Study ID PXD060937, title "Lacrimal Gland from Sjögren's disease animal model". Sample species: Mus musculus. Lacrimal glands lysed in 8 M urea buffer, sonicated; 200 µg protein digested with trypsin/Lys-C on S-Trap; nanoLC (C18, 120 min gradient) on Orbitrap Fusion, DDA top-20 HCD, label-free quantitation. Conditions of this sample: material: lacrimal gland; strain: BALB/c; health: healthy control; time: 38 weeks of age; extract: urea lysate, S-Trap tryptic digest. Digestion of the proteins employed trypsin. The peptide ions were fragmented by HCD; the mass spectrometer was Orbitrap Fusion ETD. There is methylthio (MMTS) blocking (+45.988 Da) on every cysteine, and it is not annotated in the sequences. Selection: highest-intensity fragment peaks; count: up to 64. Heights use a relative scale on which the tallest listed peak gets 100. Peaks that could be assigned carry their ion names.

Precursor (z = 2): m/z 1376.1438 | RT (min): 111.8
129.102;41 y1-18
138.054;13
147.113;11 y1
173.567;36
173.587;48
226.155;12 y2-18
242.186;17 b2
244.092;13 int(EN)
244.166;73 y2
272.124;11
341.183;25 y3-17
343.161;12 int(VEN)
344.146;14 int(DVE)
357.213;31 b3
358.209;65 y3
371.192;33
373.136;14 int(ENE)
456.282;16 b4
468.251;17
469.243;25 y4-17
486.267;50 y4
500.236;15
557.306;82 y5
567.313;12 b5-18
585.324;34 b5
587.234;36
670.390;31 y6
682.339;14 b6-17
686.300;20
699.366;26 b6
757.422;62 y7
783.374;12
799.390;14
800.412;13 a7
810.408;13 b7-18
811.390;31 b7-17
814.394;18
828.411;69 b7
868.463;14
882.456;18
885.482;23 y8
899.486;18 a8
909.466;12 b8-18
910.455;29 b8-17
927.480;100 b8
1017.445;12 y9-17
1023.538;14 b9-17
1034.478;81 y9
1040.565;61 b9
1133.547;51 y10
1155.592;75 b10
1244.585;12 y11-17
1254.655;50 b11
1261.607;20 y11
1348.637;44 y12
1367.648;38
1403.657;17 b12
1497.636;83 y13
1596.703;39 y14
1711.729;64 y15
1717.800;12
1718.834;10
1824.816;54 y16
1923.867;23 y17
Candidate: IKDVENEVLDVCSQVCQSLAQNPK (99%)
PTMs: only the fixed ones; Calculated mass: 2750.2747 Da; Mass error: -0.6 ppm; Intensity explained: 82%; Order not fixed by the main ion series: I1-K2